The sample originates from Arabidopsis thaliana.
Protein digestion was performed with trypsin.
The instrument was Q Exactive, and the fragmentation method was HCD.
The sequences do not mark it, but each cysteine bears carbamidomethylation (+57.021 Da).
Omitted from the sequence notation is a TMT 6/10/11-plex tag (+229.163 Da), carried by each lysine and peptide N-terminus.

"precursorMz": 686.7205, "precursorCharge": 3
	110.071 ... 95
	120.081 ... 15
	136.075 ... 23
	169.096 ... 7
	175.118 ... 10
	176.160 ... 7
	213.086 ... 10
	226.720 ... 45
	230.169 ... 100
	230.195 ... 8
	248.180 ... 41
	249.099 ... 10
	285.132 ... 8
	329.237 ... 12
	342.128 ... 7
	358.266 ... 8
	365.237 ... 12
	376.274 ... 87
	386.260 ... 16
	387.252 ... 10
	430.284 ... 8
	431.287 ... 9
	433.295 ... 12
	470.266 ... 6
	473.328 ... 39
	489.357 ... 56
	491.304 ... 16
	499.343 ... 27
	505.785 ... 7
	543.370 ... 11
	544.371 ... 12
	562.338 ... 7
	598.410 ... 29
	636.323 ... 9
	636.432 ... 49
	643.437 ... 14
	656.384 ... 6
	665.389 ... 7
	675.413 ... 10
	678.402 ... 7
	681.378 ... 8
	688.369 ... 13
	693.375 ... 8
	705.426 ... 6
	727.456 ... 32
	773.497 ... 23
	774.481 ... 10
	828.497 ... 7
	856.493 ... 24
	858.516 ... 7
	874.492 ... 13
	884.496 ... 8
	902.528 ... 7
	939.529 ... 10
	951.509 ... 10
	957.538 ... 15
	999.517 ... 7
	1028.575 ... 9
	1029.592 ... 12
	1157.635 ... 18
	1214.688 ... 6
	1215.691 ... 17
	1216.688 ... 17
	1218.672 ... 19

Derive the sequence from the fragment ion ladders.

The precursor at m/z 686.7205 with charge 3+ has a neutral mass of 2057.140 Da.

y ions: C-terminus first, starting mass water plus a proton (19.018):
y1 376.274: +357.256 = K(+229.16)
y2 489.357: +113.083 = L/I
y3 636.432: +147.075 = F
y4 773.497: +137.065 = H
Going from the last y ion to the whole peptide (MH+): 1284.65 = residues left unassigned

b ladder as read from the N-terminus, with a proton (1.007) as the base:
b? 386.260: +385.253 = a gap that could be R, or G + V, after taking off the terminal +229.16
b? 499.343: +113.083 = L/I
b? 598.410: +99.067 = V
b? 727.456: +129.046 = E
b? 856.493: +129.037 = E
b? 957.538: +101.045 = T
b? 1028.575: +71.037 = A
b? 1157.635: +129.060 = E

Given the precursor mass, the b ion at 1157.635 and the y ion at 773.497 break bonds that are 128.02 apart: Q

What the steps support is <gap 385.253>LVEETAEQHFLK; they leave the rest open. Read L as L or I.

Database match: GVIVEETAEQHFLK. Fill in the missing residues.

385.253: [TMT6plex]-GV, 385.253 by calculation
Total: 2057.156 Da calculated, 2057.140 Da from the precursor.

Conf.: 0.99
Matched peaks:
376.274,y1+
489.357,y2+
636.432,y3+
773.497,y4+
387.252,y4++
386.260,b2+
499.343,b3+
598.410,b4+
727.456,b5+
856.493,b6+
957.538,b7+
1028.575,b8+
1157.635,b9+
884.496,y5-NH3+
939.529,b7-H2O+
358.266,a2+
828.497,a6+
1029.592,parent++
285.132,int HF
110.071,imm. H
120.081,imm. F
230.169,whole tag